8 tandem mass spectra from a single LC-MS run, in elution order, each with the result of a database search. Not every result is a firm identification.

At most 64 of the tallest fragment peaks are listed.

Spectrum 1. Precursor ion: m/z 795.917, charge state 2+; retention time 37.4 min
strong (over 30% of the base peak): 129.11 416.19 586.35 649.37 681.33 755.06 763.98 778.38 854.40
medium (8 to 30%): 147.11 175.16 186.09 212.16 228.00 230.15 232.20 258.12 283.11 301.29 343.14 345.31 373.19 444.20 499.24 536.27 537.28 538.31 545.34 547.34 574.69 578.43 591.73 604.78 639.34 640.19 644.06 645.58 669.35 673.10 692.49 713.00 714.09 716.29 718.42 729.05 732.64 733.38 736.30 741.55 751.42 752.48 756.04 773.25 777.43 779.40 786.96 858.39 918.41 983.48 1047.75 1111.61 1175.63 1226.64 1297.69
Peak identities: 175.16 y1 +R; 232.20 y2 +G; 345.31 y3 +L; 586.35 y6 +GLA; 733.38 y7 +M[Oxidation]; 918.41 y8 +K[Carbamidomethyl]; 1175.63 y10 +QE; 681.33 y12^2+ +AD; 230.15 b2 +TK; 301.29 b3 +A; 858.39 b7; 212.16 b2-18; 283.11 b3-18; 416.19 b4 or y4; 786.96 parent-18^2+
Assignment: TKADQEK[Carbamidomethyl]M[Oxidation]GLALGR
Probability: 90%
Explained intensity: 29%; Backbone bonds with an ion: 9 of 13

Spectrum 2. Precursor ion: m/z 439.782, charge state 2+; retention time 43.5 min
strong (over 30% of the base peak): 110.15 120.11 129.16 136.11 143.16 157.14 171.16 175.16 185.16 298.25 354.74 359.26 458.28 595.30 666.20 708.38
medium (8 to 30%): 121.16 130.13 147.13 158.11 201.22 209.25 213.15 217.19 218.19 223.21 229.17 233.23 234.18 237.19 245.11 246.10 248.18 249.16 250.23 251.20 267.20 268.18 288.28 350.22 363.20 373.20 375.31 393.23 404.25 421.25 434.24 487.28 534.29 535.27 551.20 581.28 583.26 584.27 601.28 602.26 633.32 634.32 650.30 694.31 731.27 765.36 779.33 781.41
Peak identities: 175.16 y1 +R; 288.28 y2 +L; 359.26 y3 +A; 458.28 y4 +V; 595.30 y5 +H; 298.25 y5^2+; 708.38 y6 +L; 354.74 y6^2+; 171.16 b2 +AV; 421.25 b4 +LH; 157.14 y1-18; 143.16 a2; 110.15 Imm-H
Assignment: AVLHVALR
Probability: 90%
Explained intensity: 43%; Backbone bonds with an ion: 6 of 7

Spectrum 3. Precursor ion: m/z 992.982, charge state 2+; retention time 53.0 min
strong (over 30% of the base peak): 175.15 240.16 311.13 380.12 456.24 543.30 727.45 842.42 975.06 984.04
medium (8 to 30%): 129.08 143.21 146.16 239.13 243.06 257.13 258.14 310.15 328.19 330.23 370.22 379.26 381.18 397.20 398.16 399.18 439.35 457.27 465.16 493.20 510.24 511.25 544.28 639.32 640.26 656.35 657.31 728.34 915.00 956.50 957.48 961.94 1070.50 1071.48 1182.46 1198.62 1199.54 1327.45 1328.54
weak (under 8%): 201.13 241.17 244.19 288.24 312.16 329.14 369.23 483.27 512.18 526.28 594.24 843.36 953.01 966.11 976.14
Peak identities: 175.15 y1 +R; 288.24 y2 +I; 456.24 y4 +PA; 543.30 y5 +S; 656.35 y6 +L; 727.45 y7 +A; 842.42 y8 +D; 957.48 y9 +N[Deamidated]; 1071.48 y10 +N; 1199.54 y11 +Q; 1328.54 y12 +E; 257.13 b2 +QQ; 328.19 b3 +A; 657.31 b6 +SLE; 526.28 y5-17; 1182.46 y11-17; 239.13 b2-18; 240.16 b2-17; 310.15 b3-18; 311.13 b3-17; 397.20 b4-18; 398.16 b4-17; 510.24 b5-18; 511.25 b5-17; 640.26 b6-17; 639.32 b6-18 or y6-17; 984.04 parent-18^2+; 399.18 b4-17 isotope; 457.27 y4 isotope; 544.28 y5 isotope; 728.34 y7 isotope; 843.36 y8 isotope
Assignment: QQASLEEQNN[Deamidated]DALSPAIR
Probability: 80%
Not ruled out: QQASLEEQN[Deamidated]NDALSPAIR (10%); QQASLEEQ[Deamidated]NNDALSPAIR (5%)
These differ only in where the modification sits.

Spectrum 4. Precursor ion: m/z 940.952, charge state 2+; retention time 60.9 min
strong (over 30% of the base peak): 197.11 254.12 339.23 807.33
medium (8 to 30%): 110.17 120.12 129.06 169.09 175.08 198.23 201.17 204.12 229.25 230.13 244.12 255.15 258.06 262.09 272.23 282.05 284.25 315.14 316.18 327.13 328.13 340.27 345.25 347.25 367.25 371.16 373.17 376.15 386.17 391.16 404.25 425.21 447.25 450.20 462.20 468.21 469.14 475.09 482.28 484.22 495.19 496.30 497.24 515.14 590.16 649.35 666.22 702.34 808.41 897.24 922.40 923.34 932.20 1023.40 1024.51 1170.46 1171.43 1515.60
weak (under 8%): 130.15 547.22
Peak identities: 175.08 y1 +R; 447.25 y4 +NTG; 649.35 y6 +TT; 807.33 y8 +GT; 922.40 y9 +D; 1023.40 y10 +T; 1170.46 y11 +F; 197.11 b2 +[Delta:H(2)C(2)]-VA; 254.12 b3 +G; 367.25 b4 +I; 468.21 b5 +T; 315.14 y3-18; 316.18 y3-17; 450.20 b5-18; 169.09 a2; 339.23 a4; 932.20 parent-18^2+; 120.12 Imm-F; 808.41 y8 isotope
Assignment: [Delta:H(2)C(2)]-VAGITQDFTDGTTTNTGR
Probability: 90%
Explained intensity: 46%; Backbone bonds with an ion: 11 of 17

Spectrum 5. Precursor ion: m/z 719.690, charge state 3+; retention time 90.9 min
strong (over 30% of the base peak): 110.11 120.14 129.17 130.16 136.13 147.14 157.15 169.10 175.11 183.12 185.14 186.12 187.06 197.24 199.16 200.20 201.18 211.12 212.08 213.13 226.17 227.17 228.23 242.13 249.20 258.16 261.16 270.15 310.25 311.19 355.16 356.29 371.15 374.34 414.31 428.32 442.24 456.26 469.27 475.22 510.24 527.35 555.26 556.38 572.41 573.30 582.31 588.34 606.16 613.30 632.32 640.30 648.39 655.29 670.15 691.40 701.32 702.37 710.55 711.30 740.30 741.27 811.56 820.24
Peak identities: 175.11 y1 +R; 510.24 y4 +TFS; 740.30 y6 +TE; 185.14 b2 +AL; 242.13 b3 +G; 371.15 b4 +E; 442.24 b5 +A; 555.26 b6 +L; 157.15 a2 or y1-18; 120.14 Imm-F; 741.27 y6 isotope
Assignment: ALGEALGGAEISM[Oxidation]TVTETFSR at M+1
Probability: 65%
Not ruled out: anything else (35%)

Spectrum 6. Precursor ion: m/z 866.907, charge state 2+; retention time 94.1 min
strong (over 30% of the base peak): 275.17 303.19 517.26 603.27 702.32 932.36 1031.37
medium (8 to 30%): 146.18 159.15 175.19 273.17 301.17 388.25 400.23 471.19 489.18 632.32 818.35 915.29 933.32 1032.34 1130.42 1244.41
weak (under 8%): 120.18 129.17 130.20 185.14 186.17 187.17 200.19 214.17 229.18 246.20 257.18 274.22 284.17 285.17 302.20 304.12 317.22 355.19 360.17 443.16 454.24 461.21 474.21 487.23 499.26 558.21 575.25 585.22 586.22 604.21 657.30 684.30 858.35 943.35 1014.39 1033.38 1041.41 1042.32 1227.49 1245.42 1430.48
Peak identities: 175.19 y1 +R; 246.20 y2 +A; 317.22 y3 +A; 388.25 y4 +A; 517.26 y5 +E; 632.32 y6 +D; 818.35 y7 +W; 932.36 y8 +N; 1031.37 y9 +V; 1130.42 y10 +V; 1244.41 y11 +N; 303.19 b2 +[Delta:H(2)C(2)]-EF; 489.18 b3 +W; 603.27 b4 +N; 702.32 b5 +V; 229.18 y2-17; 499.26 y5-18; 1014.39 y9-17; 1227.49 y11-17; 471.19 b3-18; 585.22 b4-18; 586.22 b4-17; 684.30 b5-18; 275.17 a2; 461.21 a3; 575.25 a4; 915.29 b7 or y8-17; 120.18 Imm-F; 159.15 Imm-W; 604.21 b4 isotope; 933.32 y8 isotope; 1032.34 y9 isotope; 1245.42 y11 isotope
Assignment: [Delta:H(2)C(2)]-EFWNVVNWDEAAAR
Probability: 85%
Not ruled out: anything else (15%)
Explained intensity: 80%; Backbone bonds with an ion: 12 of 13

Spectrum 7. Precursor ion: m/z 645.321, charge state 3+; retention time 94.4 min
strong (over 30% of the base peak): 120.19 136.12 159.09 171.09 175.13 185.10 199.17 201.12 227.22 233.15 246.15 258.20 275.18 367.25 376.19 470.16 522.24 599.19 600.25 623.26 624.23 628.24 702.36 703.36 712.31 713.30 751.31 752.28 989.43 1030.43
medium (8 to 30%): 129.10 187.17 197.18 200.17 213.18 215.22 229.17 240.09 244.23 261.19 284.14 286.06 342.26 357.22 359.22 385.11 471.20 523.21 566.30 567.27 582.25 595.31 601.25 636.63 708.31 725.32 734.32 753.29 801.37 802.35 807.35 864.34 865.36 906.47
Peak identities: 175.13 y1 +R; 246.15 y2 +A; 522.24 y4 +FE; 623.26 y5 +T; 751.31 y6 +Q; 376.19 y6^2+; 864.34 y7 +L; 227.22 b2 +[Delta:H(2)C(2)]-LS; 342.26 b3 +D; 470.16 b4 +Q; 599.19 b5 +E; 712.31 b6 +I; 229.17 y2-17; 734.32 y6-17; 582.25 b5-17; 199.17 a2; 120.19 Imm-F
Assignment: [Delta:H(2)C(2)]-LSDQEIEQTLQTFEAR
Probability: 85%
Not ruled out: anything else (15%)
Explained intensity: 34%; Backbone bonds with an ion: 11 of 15

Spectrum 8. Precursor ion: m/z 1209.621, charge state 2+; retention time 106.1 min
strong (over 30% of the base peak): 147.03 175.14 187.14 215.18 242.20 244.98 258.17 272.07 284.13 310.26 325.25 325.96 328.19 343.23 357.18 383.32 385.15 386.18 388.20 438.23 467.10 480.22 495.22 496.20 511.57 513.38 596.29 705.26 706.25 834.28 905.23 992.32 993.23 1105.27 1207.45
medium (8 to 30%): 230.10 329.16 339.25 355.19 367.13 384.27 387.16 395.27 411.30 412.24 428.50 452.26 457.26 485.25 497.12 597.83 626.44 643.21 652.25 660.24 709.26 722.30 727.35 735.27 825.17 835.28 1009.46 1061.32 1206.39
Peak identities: 147.03 y1 +K; 705.26 y6; 834.28 y7 +E; 905.23 y8 +A; 992.32 y9 +S; 1105.27 y10 +I; 1206.39 y11 +T; 242.20 b2 +LQ; 343.23 b3 +T; 513.38 b5 +LG; 626.44 b6 +L; 727.35 b7 +T; 325.25 b3-18; 438.23 b4-18; 495.22 b5-18; 496.20 b5-17; 709.26 b7-18; 485.25 a5; 706.25 y6 isotope; 993.23 y9 isotope
Assignment: LQTLGLTQGTVVTISAEGEDEQK at M+1
Probability: 70%
Not ruled out: LQTLGLTQ[Deamidated]GTVVTISAEGEDEQK (15%)

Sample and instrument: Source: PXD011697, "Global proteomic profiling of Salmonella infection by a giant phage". Taxonomy: Salmonella phage SPN3US. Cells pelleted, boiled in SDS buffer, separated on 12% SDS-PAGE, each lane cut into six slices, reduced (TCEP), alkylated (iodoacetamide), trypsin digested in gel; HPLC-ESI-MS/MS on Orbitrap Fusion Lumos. The sample: material: cells; medium: M9CA medium with glucose. enzyme=trypsin. What were the spectra measured on? Orbitrap Fusion Lumos. Expect fragment mass errors of up to 0.5 m/z.